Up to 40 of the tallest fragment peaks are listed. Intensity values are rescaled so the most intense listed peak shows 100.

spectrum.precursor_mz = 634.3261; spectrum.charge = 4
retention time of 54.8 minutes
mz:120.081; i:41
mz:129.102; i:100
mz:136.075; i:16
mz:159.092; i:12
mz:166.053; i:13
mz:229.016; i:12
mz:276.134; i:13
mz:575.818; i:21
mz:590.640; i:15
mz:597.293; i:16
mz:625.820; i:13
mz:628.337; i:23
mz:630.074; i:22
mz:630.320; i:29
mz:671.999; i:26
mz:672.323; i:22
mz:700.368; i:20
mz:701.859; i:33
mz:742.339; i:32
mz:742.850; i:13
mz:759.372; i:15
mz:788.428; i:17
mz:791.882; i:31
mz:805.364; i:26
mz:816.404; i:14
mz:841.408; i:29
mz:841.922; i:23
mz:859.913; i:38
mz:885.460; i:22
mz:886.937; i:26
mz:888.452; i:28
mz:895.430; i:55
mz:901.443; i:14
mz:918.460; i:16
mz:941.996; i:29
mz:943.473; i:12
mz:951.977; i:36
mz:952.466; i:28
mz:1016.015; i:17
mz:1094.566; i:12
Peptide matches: {"KEVFQIASNDHDAAINRYSRLS": "fairly confident"}
Modified residues: none | Elemental formula: C109H172N34O36 | Calculated monoisotopic mass: 2533.2673 Da | Precursor mass error: +3.1 ppm | Protein: DCC-interacting protein 13-alpha (APPL1, Q9UKG1) | Residues: 130-151 | Species: Homo sapiens | Residues the ladder does not order: K1-F4, H11-D12, A13-S22
Explained peaks: {"120.081": "imm. F", "136.075": "imm. Y", "575.818": "y(10)++", "597.293": "y(16)+++", "630.074": "precursor-NH3++++", "630.320": "precursor-NH3++++ M+1", "701.859": "y(12)++", "759.372": "y(13)++", "816.404": "y(14)++", "859.913": "y(15)++", "886.937": "y(16)-NH3++", "895.430": "y(16)++", "943.473": "y(17)-NH3++", "951.977": "y(17)++", "1016.015": "y(18)++"}

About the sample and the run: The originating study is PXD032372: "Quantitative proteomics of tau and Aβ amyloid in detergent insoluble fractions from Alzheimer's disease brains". The material is from Homo sapiens. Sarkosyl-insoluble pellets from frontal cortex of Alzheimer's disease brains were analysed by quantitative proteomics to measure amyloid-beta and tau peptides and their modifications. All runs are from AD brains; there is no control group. The digest was prepared with Lys-N. The fragmentation method was HCD, and the measurements were made on Orbitrap Eclipse.